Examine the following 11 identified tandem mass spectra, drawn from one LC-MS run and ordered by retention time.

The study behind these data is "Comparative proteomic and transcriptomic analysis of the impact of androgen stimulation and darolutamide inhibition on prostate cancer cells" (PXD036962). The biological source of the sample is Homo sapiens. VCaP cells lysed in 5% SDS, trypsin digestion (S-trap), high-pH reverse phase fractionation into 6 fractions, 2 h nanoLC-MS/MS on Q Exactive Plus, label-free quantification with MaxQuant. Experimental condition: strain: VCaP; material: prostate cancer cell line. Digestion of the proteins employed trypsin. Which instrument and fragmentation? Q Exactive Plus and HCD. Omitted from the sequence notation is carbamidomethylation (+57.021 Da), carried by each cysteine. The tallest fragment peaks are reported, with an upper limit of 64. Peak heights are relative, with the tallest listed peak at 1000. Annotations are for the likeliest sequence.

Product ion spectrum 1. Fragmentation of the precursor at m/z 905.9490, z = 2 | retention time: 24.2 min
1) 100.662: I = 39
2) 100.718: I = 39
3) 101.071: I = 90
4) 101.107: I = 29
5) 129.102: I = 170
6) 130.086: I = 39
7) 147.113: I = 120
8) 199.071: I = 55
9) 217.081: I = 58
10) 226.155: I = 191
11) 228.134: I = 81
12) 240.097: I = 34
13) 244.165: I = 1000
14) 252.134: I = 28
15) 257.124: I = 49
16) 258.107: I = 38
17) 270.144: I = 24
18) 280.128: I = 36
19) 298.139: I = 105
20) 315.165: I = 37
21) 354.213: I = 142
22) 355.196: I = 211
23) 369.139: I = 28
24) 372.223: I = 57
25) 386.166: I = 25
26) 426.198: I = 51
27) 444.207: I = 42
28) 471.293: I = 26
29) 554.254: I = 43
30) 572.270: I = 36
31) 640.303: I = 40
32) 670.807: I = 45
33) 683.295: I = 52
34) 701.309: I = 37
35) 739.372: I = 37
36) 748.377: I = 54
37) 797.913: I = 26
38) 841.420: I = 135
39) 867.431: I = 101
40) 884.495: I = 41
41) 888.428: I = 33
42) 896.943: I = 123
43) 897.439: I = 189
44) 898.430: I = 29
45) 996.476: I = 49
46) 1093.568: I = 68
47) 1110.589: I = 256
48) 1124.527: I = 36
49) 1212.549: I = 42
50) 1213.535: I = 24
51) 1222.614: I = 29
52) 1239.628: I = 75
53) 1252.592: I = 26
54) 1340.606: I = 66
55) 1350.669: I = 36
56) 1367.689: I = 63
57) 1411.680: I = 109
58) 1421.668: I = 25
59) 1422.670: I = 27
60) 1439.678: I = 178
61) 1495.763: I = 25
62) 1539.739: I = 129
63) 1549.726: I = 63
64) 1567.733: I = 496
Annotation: 101.071: imm(Q); 101.107: imm(K); 129.102: y1-H2O; 130.086: y1-NH3; 147.113: y1; 199.071: b2-H2O; 217.081: b2; 226.155: y2-H2O; 228.134: int(VQ); 240.097: int(QE-H2O); 244.165: y2; 257.124: int(QQ); 258.107: int(QE); 298.139: b3-H2O; 315.165: int(SVQ); 354.213: y3-H2O; 355.196: y3-NH3; 372.223: y3; 386.166: int(QQE); 426.198: b4-H2O; 444.207: b4; 471.293: y4; 554.254: b5-H2O; 572.270: b5; 640.303: int(PEREQ); 670.807: b11^2; 683.295: b6-H2O; 701.309: b6; 739.372: y12-H2O^2; 748.377: y12^2; 797.913: y13^2; 841.420: y14^2; 884.495: y7; 896.943: prec-H2O^2; 897.439: prec-NH3^2; 1093.568: y9-NH3; 1110.589: y9; 1212.549: b10; 1222.614: y10-NH3; 1239.628: y10; 1340.606: b11; 1350.669: y11-NH3; 1367.689: y11; 1411.680: a12; 1421.668: b12-H2O; 1422.670: b12-H2O iso1; 1439.678: b12; 1539.739: a13; 1549.726: b13-H2O; 1567.733: b13
Sequence: ESVQQEPEREQVQPK, probability 0.99
Modifications: none
Order not shown by the fragments: P7-E8, R9-E10

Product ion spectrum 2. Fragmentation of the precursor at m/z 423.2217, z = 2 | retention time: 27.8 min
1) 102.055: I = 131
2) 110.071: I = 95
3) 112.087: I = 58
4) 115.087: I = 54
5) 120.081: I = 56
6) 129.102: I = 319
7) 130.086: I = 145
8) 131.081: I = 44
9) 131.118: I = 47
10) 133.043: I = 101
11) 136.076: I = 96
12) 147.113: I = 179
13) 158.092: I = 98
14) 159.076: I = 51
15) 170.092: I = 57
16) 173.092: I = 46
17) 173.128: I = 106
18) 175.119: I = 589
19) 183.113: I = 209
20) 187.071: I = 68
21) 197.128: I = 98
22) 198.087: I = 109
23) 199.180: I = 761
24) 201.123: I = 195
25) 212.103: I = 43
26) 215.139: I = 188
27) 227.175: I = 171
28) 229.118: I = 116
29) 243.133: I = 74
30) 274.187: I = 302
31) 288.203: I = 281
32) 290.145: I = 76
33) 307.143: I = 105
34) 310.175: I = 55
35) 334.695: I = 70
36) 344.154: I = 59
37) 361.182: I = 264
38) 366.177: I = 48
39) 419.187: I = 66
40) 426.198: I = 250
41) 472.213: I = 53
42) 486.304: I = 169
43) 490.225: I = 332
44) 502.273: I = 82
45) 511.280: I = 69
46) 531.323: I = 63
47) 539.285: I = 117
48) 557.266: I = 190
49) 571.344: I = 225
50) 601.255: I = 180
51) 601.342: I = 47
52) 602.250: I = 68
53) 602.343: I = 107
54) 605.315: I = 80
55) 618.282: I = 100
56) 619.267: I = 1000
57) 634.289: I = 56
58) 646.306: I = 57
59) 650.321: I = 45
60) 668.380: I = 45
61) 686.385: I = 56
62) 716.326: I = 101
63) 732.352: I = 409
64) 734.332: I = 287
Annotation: 102.055: imm(E); 112.087: imm(R-NH3); 158.092: y1-NH3; 159.076: int(EG-CO); 175.119: y1; 187.071: int(EG); 199.180: a2; 215.139: int(LE-CO); 227.175: b2; 243.133: int(LE); 344.154: y3-NH3; 361.182: y3; 472.213: y4-H2O; 490.225: y4; 601.255: y5-H2O; 619.267: y5; 732.352: y6
Sequence: LLEEGER, probability 0.99
Modifications: none
Order not shown by the fragments: G5-E6

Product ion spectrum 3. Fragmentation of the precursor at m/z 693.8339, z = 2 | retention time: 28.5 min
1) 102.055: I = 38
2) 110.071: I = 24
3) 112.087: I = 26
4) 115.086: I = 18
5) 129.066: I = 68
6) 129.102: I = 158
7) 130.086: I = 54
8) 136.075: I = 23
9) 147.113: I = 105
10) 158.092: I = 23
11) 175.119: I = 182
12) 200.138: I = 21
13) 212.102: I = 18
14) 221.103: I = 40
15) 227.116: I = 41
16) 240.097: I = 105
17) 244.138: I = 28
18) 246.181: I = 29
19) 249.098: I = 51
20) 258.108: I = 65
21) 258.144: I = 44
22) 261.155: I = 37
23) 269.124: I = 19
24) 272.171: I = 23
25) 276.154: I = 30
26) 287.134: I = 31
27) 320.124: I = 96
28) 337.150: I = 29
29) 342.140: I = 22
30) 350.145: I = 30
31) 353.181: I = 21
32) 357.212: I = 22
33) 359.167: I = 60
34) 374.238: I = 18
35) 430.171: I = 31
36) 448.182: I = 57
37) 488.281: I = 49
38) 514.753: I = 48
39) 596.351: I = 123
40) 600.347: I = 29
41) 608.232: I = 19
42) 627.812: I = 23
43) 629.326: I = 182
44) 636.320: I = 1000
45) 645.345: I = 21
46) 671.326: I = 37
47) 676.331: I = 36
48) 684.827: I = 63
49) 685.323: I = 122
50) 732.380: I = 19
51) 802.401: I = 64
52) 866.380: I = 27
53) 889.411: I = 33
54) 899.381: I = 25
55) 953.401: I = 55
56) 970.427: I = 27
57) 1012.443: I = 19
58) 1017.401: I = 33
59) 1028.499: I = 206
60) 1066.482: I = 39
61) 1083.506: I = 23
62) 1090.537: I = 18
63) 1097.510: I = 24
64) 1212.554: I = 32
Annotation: 102.055: imm(E); 110.071: imm(H); 129.102: y1-H2O; 130.086: y1-NH3; 147.113: y1; 221.103: a2; 249.098: b2; 258.144: y2-H2O; 276.154: y2; 350.145: b3; 357.212: y3-H2O; 608.232: b5; 684.827: prec-H2O^2; 685.323: prec-NH3^2; 1012.443: b8
Sequence: (pyro)-QHTEEKEFVEK, probability 0.99
Modifications: cyclisation to pyroglutamate on the N-terminus
Order not shown by the fragments: Q1-H2, K6-F8

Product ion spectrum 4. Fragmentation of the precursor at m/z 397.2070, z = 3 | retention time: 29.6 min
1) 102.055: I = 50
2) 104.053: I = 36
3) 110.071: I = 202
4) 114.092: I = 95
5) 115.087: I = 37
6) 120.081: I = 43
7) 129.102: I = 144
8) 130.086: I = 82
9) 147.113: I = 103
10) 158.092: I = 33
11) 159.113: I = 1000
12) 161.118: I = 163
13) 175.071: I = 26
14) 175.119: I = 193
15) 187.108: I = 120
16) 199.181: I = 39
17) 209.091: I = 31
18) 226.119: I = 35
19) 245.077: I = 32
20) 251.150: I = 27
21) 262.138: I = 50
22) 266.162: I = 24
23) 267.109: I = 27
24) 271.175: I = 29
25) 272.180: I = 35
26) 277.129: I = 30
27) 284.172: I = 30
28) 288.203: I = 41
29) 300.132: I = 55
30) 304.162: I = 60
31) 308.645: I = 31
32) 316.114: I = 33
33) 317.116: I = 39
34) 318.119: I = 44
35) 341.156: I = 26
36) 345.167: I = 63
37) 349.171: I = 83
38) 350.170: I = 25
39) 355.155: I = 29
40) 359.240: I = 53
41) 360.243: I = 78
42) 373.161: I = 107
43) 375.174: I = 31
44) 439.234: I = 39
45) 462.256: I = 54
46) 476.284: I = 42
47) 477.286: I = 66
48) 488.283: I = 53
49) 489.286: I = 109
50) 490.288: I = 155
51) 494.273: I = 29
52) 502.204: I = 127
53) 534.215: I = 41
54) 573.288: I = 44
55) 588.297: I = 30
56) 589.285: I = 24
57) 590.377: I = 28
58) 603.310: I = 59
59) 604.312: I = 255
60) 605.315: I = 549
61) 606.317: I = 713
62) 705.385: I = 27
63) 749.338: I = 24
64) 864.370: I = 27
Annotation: 102.055: imm(E); 158.092: y1-NH3; 175.119: y1; 199.181: a2; 304.162: y2; 375.174: y6^2; 534.215: y4; 749.338: y6; 864.370: y7
Sequence: LLVDSKDDER, probability 0.90
Modifications: none
Order not shown by the fragments: L1-V3, S5-K6

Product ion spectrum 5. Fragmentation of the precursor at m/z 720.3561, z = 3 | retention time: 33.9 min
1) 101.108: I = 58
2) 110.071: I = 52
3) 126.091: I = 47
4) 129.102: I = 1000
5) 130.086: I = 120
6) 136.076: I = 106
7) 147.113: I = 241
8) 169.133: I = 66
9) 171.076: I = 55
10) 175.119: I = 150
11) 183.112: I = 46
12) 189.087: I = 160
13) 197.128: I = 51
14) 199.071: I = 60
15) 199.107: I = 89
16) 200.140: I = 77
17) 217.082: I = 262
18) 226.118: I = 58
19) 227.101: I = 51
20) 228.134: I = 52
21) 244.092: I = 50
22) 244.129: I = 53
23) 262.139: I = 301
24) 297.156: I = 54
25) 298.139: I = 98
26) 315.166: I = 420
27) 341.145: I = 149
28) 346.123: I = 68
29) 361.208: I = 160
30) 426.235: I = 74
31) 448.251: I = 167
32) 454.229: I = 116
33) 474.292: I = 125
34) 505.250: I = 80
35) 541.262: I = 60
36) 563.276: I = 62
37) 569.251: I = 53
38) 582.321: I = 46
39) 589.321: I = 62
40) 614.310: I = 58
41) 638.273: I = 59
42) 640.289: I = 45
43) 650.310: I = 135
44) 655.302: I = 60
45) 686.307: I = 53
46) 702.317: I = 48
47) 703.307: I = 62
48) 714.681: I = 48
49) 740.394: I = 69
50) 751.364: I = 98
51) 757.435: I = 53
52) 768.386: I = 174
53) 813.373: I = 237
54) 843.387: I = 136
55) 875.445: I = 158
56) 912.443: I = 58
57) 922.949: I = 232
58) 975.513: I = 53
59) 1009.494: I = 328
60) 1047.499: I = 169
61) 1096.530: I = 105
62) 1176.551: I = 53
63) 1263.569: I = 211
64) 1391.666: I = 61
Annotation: 101.108: a1; 129.102: y1-H2O; 130.086: y1-NH3; 147.113: y1; 183.112: b2-NH3; 189.087: int(SE-CO); 199.071: int(SE-H2O); 199.107: int(PE-CO); 200.140: b2; 217.082: int(SE); 227.101: int(PE); 228.134: int(NI); 244.092: int(EN); 244.129: y2-H2O; 262.139: y2; 297.156: b3-H2O; 298.139: b3-NH3; 315.166: b3; 341.145: int(PEN); 361.208: y3; 454.229: int(PENI); 474.292: y4; 541.262: b5; 582.321: int(PENIK); 589.321: y5; 638.273: b6-NH3; 655.302: b6; 714.681: prec-NH3^3; 740.394: a7; 751.364: b7-NH3; 768.386: b7; 843.387: b16^2; 875.445: y8; 922.949: y17^2; 1047.499: y10; 1176.551: y11; 1263.569: y12; 1391.666: y13
Sequence: KADPENIKSEGDGTQDIVDK, probability 0.99
Modifications: none
Order not shown by the fragments: K1-A2, P4-E5, G11-D12, G13-Q15

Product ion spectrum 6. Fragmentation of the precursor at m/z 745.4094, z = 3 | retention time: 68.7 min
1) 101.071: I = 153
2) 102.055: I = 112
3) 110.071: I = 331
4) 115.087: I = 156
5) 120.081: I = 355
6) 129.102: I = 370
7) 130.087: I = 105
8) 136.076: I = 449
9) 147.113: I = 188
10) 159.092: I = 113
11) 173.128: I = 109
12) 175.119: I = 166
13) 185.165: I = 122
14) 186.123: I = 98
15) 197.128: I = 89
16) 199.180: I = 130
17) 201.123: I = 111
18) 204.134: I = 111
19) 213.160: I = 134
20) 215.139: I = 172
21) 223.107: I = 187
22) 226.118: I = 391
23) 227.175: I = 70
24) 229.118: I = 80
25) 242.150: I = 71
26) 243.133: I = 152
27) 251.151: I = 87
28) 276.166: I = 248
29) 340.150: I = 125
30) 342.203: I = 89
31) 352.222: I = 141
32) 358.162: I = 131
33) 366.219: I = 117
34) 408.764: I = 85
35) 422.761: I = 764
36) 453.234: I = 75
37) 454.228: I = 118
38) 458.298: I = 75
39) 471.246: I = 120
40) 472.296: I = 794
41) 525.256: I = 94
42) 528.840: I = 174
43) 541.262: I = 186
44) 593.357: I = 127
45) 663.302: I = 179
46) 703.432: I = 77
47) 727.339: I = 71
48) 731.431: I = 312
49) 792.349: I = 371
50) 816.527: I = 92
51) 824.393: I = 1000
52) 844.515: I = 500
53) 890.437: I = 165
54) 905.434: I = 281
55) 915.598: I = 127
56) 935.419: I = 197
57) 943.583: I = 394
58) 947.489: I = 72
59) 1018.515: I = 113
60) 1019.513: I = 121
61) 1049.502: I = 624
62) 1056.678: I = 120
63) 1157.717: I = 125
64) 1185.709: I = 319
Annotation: 101.071: imm(Q); 102.055: imm(E); 110.071: imm(H); 129.102: y1-H2O; 130.087: y1-NH3; 136.076: imm(Y); 147.113: y1; 159.092: imm(W); 185.165: int(LV-CO); 186.123: y2-H2O; 199.180: int(IL-CO); 204.134: y2; 213.160: int(LV); 215.139: int(LE-CO); 226.118: int(PQ); 227.175: int(IL); 243.133: int(LE); 251.151: b2; 342.203: int(VLE); 366.219: b7^2; 422.761: b8^2; 454.228: y4; 472.296: b9^2; 525.256: y9^2; 528.840: b10^2; 541.262: y5; 593.357: b11^2; 703.432: a7; 727.339: y6; 731.431: b7; 824.393: y7; 844.515: b8; 935.419: y8-NH3; 943.583: b9; 1049.502: y9; 1157.717: a11; 1185.709: b11
Sequence: HLRPGGILVLEPQPWSSYGK, probability 0.99
Modifications: none
Order not shown by the fragments: H1-L2, R3-I7, P12-Q13, S17-Y18

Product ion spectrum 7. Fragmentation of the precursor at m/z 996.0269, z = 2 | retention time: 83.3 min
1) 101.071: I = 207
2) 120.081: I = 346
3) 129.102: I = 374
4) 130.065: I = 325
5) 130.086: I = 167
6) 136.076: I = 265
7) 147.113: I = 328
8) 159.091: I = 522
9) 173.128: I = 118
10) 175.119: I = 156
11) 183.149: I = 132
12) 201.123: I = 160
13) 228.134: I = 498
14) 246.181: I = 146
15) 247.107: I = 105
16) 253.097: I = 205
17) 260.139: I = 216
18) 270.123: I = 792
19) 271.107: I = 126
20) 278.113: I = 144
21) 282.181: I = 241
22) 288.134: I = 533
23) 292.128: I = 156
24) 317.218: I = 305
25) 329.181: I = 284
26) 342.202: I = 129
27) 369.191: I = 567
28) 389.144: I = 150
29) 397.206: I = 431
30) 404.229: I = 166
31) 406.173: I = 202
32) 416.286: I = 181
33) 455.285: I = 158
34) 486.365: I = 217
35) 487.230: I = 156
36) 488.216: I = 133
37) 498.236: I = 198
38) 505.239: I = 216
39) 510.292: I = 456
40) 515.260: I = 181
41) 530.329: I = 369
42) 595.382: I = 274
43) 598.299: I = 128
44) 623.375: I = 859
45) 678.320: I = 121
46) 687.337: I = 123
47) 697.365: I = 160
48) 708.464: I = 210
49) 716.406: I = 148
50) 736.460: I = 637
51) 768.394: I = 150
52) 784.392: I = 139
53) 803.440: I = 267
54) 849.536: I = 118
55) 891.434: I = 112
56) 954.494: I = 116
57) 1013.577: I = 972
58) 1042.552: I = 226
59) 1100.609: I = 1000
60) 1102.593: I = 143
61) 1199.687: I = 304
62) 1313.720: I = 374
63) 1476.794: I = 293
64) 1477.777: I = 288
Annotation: 101.071: imm(Q); 129.102: y1-H2O; 130.086: y1-NH3; 136.076: imm(Y); 147.113: y1; 159.091: imm(W); 173.128: int(TV-CO); 201.123: int(TV); 228.134: int(VQ); 246.181: y2; 260.139: a2; 270.123: b2-H2O; 278.113: int(YN); 288.134: b2; 292.128: int(QY); 317.218: y3; 329.181: int(TVQ); 369.191: b3-H2O; 406.173: int(QYN); 416.286: y4; 487.230: int(SWNV); 498.236: b4-NH3; 505.239: int(VQYN); 515.260: b4; 530.329: y5; 598.299: int(PLSWN); 678.320: b5; 697.365: int(PLSWNV); 716.406: y6; 803.440: y7; 891.434: b7; 1013.577: y9; 1100.609: y10; 1199.687: y11; 1313.720: y12; 1476.794: y13
Sequence: WTVQYNVSPLSWNVAVK, probability 0.99
Modifications: none
Order not shown by the fragments: W1-T2, V3-Q4, P9-L10

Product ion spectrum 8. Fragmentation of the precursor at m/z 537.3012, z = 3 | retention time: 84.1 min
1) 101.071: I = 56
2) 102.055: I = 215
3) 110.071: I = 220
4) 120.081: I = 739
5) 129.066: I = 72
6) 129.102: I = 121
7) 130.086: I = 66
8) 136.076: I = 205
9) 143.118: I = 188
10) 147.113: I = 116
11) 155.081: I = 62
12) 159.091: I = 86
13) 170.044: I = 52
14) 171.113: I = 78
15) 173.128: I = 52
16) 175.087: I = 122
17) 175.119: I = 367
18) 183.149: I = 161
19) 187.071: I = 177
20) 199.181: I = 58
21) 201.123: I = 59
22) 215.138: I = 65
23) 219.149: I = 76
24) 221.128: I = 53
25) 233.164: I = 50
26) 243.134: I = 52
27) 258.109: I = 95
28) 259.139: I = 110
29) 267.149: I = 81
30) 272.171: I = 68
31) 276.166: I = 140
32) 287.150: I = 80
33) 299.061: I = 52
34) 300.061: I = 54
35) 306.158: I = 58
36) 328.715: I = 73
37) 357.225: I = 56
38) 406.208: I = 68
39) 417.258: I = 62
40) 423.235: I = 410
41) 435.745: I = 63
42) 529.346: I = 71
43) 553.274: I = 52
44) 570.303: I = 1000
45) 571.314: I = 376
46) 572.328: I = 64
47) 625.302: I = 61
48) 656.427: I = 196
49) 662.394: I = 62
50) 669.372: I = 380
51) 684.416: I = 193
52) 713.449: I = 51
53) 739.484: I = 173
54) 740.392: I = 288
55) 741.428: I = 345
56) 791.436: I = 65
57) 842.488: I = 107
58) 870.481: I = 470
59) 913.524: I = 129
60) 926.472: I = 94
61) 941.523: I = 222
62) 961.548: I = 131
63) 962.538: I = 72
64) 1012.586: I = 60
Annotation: 102.055: imm(E); 120.081: imm(F); 143.118: int(GL-CO); 155.081: int(PG); 171.113: int(GL); 175.119: y1; 187.071: int(GE); 258.109: int(GEA); 259.139: y2-NH3; 276.166: y2; 287.150: b2-NH3; 406.208: y3-NH3; 417.258: b3; 423.235: y3; 435.745: b8^2; 553.274: y4-NH3; 570.303: y4; 656.427: a6; 669.372: y5; 684.416: b6; 842.488: a8; 870.481: b8; 913.524: a9; 926.472: y8; 941.523: b9
Sequence: FRLPGLGEAVFFTR, probability 0.99
Modifications: none
Order not shown by the fragments: F1-L3, P4-L6, G7-E8

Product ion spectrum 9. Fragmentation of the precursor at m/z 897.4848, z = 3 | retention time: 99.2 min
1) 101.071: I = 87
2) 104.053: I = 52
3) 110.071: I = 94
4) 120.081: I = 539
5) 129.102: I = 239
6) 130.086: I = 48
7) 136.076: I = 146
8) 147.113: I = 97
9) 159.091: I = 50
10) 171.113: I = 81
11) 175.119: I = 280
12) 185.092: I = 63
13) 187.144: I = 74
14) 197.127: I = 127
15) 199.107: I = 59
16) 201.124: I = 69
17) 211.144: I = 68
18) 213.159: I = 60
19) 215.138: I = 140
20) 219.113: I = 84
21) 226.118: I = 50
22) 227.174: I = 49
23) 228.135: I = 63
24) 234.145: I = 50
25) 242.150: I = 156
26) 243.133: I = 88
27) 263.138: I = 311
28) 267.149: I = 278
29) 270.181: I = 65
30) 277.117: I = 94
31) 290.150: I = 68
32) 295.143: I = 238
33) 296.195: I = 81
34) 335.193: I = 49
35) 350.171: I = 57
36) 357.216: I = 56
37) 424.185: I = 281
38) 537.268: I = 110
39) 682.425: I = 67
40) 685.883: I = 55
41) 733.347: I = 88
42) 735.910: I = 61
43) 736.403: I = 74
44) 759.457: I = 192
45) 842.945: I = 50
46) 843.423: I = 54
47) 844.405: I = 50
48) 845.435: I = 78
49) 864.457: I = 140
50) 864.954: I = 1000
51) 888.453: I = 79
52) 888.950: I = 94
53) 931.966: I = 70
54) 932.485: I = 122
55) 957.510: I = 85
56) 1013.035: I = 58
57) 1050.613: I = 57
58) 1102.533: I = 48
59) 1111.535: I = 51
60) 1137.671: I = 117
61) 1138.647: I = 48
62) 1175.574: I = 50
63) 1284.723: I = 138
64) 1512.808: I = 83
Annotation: 101.071: imm(Q); 120.081: imm(F); 129.102: y1-H2O; 130.086: y1-NH3; 136.076: imm(Y); 147.113: y1; 234.145: y2; 267.149: a2; 295.143: b2; 335.193: y3; 424.185: b3; 537.268: b4; 759.457: y7; 1050.613: y9; 1137.671: y10; 1284.723: y11; 1512.808: y13
Sequence: FFELIQGTEIDIFSYKPTLLTSK, probability 0.99
Modifications: none
Order not shown by the fragments: I5-I10, D11-I12, Y15-K16, P17-L20

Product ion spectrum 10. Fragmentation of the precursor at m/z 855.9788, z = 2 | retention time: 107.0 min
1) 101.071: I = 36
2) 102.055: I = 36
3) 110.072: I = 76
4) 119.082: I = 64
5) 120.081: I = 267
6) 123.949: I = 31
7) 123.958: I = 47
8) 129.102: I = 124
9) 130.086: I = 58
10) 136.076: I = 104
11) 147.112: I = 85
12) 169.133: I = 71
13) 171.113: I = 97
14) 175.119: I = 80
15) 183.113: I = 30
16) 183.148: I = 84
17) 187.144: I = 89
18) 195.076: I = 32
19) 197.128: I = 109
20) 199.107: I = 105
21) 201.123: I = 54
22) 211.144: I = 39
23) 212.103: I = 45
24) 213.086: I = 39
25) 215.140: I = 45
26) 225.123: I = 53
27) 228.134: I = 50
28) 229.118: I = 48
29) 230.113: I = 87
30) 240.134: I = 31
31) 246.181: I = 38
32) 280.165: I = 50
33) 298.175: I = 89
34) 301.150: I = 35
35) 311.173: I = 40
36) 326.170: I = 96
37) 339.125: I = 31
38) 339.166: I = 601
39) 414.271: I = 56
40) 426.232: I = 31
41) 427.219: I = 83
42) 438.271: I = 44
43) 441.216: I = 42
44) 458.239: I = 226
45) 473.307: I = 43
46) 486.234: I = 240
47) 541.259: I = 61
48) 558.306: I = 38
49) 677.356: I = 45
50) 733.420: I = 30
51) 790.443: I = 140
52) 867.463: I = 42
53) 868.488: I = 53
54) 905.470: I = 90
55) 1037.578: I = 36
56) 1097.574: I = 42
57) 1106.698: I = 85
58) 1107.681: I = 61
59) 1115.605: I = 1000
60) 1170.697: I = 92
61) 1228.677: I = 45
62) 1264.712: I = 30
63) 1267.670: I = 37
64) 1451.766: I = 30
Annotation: 102.055: imm(E); 129.102: y1-H2O; 130.086: y1-NH3; 147.112: y1; 171.113: a2; 199.107: b2; 246.181: y2; 280.165: b3-H2O; 298.175: b3; 427.219: b4; 473.307: y4; 541.259: b5; 733.420: y6; 1106.698: y10-CH4SO; 1170.697: y10
Sequence: TPVENPLNIM(ox)LNIVK, probability 0.90
Modifications: oxidation on M10
Order not shown by the fragments: T1-P2, P6-I9, M10-L11, N12-I13

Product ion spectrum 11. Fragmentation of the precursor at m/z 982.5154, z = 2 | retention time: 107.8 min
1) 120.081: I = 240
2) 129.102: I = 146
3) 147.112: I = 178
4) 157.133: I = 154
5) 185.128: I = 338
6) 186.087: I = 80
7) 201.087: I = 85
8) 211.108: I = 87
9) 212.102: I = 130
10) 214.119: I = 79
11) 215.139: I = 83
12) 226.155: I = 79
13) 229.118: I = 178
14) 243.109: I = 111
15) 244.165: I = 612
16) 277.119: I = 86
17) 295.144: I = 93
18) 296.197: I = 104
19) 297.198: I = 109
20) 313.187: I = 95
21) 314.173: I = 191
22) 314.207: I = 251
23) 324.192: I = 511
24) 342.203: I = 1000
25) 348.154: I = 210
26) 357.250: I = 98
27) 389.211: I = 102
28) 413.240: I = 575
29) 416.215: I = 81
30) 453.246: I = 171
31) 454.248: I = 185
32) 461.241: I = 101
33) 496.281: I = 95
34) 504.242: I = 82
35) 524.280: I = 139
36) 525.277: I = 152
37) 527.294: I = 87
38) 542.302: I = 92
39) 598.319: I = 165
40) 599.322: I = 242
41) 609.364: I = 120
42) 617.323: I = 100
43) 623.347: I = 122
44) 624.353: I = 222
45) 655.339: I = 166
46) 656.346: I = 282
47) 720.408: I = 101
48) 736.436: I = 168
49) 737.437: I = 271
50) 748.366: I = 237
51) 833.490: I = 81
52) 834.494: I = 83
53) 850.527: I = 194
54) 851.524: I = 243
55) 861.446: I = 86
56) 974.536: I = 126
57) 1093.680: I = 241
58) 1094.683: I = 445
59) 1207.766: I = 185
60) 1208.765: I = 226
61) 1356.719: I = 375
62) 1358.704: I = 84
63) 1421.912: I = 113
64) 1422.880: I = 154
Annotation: 120.081: imm(F); 129.102: y1-H2O; 147.112: y1; 157.133: a2; 185.128: b2; 314.173: b3; 348.154: int(AEF); 389.211: y3; 461.241: b4; 504.242: y4; 599.322: y5-H2O; 609.364: int(PDAVLI); 617.323: y5; 748.366: y6; 861.446: y7; 974.536: y8; 1356.719: y12
Sequence: IAEFFPDAVLIMLDNQK, probability 0.99
Modifications: none
Order not shown by the fragments: I1-A2, P6-V9, N15-Q16